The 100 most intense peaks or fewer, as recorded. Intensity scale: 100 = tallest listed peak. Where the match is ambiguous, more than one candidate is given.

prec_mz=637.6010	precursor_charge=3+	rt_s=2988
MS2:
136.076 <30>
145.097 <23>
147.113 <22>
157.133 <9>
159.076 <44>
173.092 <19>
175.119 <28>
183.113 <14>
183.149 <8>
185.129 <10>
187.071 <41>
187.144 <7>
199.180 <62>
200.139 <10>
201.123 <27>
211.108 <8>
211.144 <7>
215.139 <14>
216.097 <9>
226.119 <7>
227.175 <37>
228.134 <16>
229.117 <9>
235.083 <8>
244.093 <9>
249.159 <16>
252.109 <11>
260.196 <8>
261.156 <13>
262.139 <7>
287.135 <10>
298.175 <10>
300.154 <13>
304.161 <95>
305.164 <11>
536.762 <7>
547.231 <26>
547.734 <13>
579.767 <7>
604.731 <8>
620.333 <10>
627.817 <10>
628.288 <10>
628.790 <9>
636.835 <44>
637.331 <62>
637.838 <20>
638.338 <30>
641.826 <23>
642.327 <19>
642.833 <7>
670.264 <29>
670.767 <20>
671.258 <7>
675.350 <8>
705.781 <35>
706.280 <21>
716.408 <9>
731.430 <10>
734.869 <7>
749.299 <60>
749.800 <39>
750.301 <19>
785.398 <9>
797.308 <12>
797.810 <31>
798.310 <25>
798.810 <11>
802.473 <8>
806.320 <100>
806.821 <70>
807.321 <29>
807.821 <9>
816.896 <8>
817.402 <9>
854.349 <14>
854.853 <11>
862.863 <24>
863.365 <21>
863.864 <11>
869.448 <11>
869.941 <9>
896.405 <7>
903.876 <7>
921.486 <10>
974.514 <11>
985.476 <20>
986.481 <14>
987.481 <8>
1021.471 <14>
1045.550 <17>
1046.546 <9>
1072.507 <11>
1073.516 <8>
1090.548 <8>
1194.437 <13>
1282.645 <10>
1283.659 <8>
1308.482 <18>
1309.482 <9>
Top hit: DALNSAMDEEMERDER
Confidence: near certain
Precursor error: +1.6 ppm
Explained intensity: 47%
Bond coverage: 8 of 15
Stretches of unproven order: D1-A2, M7-D8, E9-D14
Peaks accounted for:
- a2, 159.076
- y1, 175.119
- b2, 187.071
- y2-17, 287.135
- b3, 300.154
- y2, 304.161
- y2 isotope, 305.164
- y8(2+), 547.231
- y8(2+) isotope, 547.734
- y10(2+), 670.264
- y10(2+) isotope, 670.767
- y11(2+), 705.781
- y11(2+) isotope, 706.280
- y12(2+), 749.299
- y12(2+) isotope, 749.800
- y12(2+) 2nd isotope, 750.301
- y13-18(2+), 797.308
- y13-17(2+), 797.810
- y13-17(2+) isotope, 798.310
- y13-17(2+) 2nd isotope, 798.810
- y13(2+), 806.320
- y13(2+) isotope, 806.821
- y13(2+) 2nd isotope, 807.321
- y13(2+) 3rd isotope, 807.821
- y14-17(2+), 854.349
- y14-17(2+) isotope, 854.853
- y14(2+), 862.863
- y14(2+) isotope, 863.365
- y14(2+) 2nd isotope, 863.864

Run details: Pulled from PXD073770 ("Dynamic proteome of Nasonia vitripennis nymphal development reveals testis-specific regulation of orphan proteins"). The biological material was derived from Nasonia vitripennis. Proteolysis: trypsin. MS instrument: Q Exactive HF.